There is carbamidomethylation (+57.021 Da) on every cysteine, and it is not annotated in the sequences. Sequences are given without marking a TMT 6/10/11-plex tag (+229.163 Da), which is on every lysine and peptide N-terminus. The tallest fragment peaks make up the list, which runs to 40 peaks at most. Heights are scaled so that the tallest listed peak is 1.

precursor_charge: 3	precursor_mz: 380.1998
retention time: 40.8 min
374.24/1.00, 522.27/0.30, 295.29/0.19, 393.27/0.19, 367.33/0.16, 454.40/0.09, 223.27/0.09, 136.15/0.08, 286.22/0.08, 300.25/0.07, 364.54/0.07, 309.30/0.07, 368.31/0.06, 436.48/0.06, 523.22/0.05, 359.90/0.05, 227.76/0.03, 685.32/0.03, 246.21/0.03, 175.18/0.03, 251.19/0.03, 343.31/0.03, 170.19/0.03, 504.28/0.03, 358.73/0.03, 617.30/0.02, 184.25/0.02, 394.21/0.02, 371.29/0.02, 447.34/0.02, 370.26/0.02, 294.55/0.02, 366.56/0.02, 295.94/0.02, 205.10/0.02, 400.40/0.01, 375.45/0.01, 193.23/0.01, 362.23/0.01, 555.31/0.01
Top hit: HSYEFAR, probability 0.99
Mods: only the fixed ones | Molecular formula: C49[13C]4H76N13[15N]O14 | Monoisotopic mass: 1137.5770 Da | Error: +0.5 ppm | Cleavages seen: 6 of 6 | Protein: RNA polymerase II-associated factor 1 (PAPYR_7468, A0ABQ8UD46) | Species: Paratrimastix pyriformis | Order not fixed by the main ion series: none
Fragment annotation: 136.15 (immonium Y) | 175.18 (y1) | 184.25 (b1 2+) | 227.76 (b2 2+) | 246.21 (y2) | 309.30 (b3 2+) | 343.31 (y5 2+) | 367.33 (b1) | 393.27 (y3) | 394.21 (y3 M+1) | 447.34 (b5 2+) | 454.40 (b2) | 504.28 (y4-H2O) | 522.27 (y4) | 523.22 (y4 M+1) | 617.30 (b3) | 685.32 (y5)

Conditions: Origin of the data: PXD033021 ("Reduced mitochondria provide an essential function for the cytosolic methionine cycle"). Species sampled: Paratrimastix pyriformis. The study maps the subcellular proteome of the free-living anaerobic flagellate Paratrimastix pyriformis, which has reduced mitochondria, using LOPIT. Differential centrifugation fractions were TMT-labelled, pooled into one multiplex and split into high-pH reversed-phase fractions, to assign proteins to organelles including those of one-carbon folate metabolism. Recorded for this sample: material: cells; tmt channels: differential centrifugation subcellular fractions (LOPIT). Cleavage enzyme: trypsin. Acquisition details: instrument Orbitrap Fusion, fragmentation CID. Fragment masses are of low resolution, good to about 0.5 m/z.